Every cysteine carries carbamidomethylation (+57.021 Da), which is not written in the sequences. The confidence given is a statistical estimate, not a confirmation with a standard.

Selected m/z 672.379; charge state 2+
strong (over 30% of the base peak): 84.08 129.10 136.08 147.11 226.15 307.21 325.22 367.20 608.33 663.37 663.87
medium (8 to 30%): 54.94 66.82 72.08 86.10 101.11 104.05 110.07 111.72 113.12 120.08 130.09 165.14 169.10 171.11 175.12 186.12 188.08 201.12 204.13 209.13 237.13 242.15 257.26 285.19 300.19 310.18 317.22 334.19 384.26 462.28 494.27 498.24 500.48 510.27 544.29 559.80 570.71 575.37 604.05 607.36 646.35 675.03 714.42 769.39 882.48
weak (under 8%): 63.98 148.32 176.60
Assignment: KPVHLTAVMGYK [0.99]
Modified residues: none | Elemental formula: C62H102N16O15S | Monoisotopic mass: 1342.7431 Da | Intensity explained: 74% | Bonds covered: 9 of 11 | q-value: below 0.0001 | Source protein: Large subunit ribosomal protein L3 (CNAG_01884, J9VXE8) | Location: 39-50 | Taxon: Cryptococcus neoformans | Order not shown by the fragments: T6-V8
Peak identities: 147.11 -> y1 +K, 310.18 -> y2 +Y, 367.20 -> y3 +G, 498.24 -> y4 +M, 769.39 -> y7 +TAV, 882.48 -> y8 +L, 510.27 -> y9^2+ +H, 559.80 -> y10^2+ +V, 608.33 -> y11^2+ +P, 226.15 -> b2 +KP, 325.22 -> b3 +V, 462.28 -> b4 +H, 575.37 -> b5 +L, 129.10 -> y1-18, 130.09 -> y1-17, 209.13 -> b2-17, 307.21 -> b3-18, 101.11 -> a1, 663.37 -> prec-18^2+, 663.87 -> prec-17^2+, 171.11 -> internal AV, 237.13 -> internal VH, 334.19 -> internal PVH, 72.08 -> imm. V, 84.08 -> imm. K-17, 86.10 -> imm. L/I, 104.05 -> imm. M, 110.07 -> imm. H, 136.08 -> imm. Y

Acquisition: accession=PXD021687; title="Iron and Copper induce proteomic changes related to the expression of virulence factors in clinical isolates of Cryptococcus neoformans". Species: Cryptococcus neoformans VNI. Proteins were proteolysed with trypsin. Acquired on Q Exactive HF.